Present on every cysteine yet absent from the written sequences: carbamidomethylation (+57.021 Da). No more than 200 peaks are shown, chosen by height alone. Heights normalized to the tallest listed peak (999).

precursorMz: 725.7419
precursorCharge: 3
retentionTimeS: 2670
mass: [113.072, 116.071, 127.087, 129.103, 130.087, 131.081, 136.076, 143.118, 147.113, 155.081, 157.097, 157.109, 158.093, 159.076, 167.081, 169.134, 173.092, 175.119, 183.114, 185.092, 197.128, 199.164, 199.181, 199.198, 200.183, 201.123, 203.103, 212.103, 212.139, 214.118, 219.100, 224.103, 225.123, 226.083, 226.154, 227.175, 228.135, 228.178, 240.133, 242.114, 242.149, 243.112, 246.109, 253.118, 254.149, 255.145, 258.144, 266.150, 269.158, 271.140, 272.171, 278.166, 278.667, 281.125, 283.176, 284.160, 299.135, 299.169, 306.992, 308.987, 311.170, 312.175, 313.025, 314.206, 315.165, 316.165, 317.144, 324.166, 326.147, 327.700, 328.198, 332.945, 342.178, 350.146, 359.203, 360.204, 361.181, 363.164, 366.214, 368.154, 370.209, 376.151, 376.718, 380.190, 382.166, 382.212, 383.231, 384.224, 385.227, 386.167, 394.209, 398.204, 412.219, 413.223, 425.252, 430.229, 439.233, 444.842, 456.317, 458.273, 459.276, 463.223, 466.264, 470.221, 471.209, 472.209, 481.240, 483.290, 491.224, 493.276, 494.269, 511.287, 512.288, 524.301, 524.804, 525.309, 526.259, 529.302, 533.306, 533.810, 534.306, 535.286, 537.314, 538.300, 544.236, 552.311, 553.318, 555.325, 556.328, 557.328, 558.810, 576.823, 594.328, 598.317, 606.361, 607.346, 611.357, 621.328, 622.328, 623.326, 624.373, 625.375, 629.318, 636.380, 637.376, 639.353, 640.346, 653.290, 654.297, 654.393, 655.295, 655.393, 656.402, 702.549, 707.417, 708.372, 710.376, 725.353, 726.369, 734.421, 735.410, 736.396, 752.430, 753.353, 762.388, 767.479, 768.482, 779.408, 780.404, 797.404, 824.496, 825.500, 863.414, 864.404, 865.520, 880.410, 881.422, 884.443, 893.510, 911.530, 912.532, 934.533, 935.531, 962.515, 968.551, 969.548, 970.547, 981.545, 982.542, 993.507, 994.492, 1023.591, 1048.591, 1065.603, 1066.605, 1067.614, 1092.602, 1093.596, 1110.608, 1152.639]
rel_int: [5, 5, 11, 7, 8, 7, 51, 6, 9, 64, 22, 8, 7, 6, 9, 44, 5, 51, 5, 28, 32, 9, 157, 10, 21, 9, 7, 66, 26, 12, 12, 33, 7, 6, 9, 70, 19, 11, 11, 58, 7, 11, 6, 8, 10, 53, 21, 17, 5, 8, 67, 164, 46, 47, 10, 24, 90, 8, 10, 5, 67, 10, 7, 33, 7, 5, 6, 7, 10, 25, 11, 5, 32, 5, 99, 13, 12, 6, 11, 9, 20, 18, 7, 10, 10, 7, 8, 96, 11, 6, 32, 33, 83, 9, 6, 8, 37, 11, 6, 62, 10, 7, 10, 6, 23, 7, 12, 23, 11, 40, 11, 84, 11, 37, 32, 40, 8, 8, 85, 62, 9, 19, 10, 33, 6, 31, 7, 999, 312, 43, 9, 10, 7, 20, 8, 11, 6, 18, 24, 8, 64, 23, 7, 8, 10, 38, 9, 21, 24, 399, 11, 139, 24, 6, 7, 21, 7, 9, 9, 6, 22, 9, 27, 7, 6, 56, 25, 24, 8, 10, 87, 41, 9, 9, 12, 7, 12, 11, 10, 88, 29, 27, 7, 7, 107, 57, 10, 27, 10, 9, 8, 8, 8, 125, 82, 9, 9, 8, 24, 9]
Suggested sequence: LISPNVQLSASPGSGIVPVSPR
Est. probability: 99%
Modifications: none
Elemental formula: C96H163N27O30
Calculated monoisotopic mass: 2174.2059 Da
Bond coverage: 17 of 21
Peak annotations:
y5	555.325
y6	654.393
y5 isotope	556.328
y5(2+)	278.166
a2	199.181
y6 isotope	655.393
y11	1065.603
y10	968.551
y3	359.203
internal SPN	299.135
y9	911.530
y8	824.496
y11(2+)	533.306
internal PGSGIV	511.287
internal ISPN	412.219
y11 isotope	1066.605
b2	227.175
internal PNV	311.170
y2	272.171
internal PN	212.103
b6	624.373
internal PG	155.081
y4	458.273
y11(2+) isotope	533.810
internal SPG	242.114
y10 isotope	969.548
y7	767.479
y2-NH3	255.145
y1	175.119
internal SPN-H2O	281.125
y5(2+) isotope	278.667
internal VP-CO	169.134
y5 2nd isotope	557.328
y8 isotope	825.500
y11-H2O(2+) 2nd isotope	525.309
y11-H2O(2+)	524.301
y5-NH3	538.300
internal SPNV	398.204
b3	314.206
internal SPG-H2O	224.103
y3-NH3	342.178
y11-H2O(2+) isotope	524.804
internal VP	197.128
internal PNVQL	552.311
y9 isotope	912.532
internal SP	185.092
b9-H2O	934.533
b7	752.430
y7 isotope	768.482
y6(2+)	327.700
y6 2nd isotope	656.402
internal PVS	284.160
b11	1110.608
b6 isotope	625.375
internal SP-CO	157.097
b7-NH3	735.410
internal SGI	258.144
a2 isotope	200.183
internal VQ	228.135
internal PVS-H2O	266.150
y3 isotope	360.204
internal NV	214.118
b8	865.520
internal PG-CO	127.087
y6(2+) isotope	328.198
b2 isotope	228.178
internal PGSGIV isotope	512.288
b6-NH3	607.346
internal SGI-H2O	240.133
y12(2+)	576.823
y4 isotope	459.276
internal PNV isotope	312.175
y10 2nd isotope	970.547
y5-H2O	537.314
internal ISPN isotope	413.223
internal SP-H2O	167.081
internal IS	201.123
b11-H2O	1092.602
y12	1152.639
y11 2nd isotope	1067.614
b10	1023.591
b6-H2O	606.361
b11-H2O isotope	1093.596
internal VPVS	383.231
y1-H2O	157.109
y6-H2O	636.380
internal GSGI	315.165
b9-H2O isotope	935.531
internal QL	242.149
internal PNVQL isotope	553.318
internal SA-CO	131.081
y1-NH3	158.093
b7-H2O	734.421
internal SA	159.076
internal SAS	246.109
y5-H2O(2+)	269.158
internal IS-H2O	183.114

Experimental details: The sample derives from Homo sapiens. The fragments were produced by HCD.